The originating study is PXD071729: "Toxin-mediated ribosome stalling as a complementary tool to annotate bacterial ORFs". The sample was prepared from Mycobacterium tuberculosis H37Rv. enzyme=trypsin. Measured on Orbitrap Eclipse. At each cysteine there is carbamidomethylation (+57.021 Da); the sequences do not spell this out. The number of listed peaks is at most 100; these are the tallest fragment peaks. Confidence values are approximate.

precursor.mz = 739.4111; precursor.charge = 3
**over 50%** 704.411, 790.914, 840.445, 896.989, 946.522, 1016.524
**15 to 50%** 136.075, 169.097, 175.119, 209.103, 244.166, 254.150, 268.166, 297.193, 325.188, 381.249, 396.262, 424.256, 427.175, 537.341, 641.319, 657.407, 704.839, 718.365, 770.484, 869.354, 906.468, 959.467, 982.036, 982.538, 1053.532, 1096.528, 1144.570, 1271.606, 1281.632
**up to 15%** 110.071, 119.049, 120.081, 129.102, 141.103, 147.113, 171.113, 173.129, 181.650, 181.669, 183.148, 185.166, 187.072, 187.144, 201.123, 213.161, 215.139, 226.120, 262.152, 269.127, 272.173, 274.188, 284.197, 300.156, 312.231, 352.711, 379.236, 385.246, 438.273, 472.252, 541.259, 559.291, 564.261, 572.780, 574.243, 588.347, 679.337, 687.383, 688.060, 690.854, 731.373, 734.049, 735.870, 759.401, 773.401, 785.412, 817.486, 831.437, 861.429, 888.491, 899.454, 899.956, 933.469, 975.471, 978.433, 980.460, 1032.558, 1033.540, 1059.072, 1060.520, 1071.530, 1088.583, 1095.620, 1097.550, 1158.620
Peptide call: VGPAVLVVTVHQGQNEAAALSR
Confidence in the match: 99%
Formula: C96H162N30O30
Theoretical neutral mass: 2215.2073 Da
Share of listed intensity explained: 42%
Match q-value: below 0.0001
Fragment assignments:
  110.071 immonium H
  129.102 a2
  175.119 y1
  226.120 GPA internal
  254.150 b3
  262.152 y2
  268.166 PAV internal
  284.197 AVL internal
  297.193 a4
  312.231 VLV internal
  325.188 b4
  381.249 PAVL internal
  396.262 a5
  424.256 b5
  537.341 b6
  588.347 y6
  641.319 y12 2+
  687.383 y20 3+
  690.854 y13 2+
  790.914 y15 2+
  831.437 y8
  840.445 y16 2+
  896.989 y17 2+
  946.522 y18 2+
  982.036 y19 2+
  982.538 y19 2+ iso1
  1059.072 y21 2+
  1144.570 y11
  1281.632 y12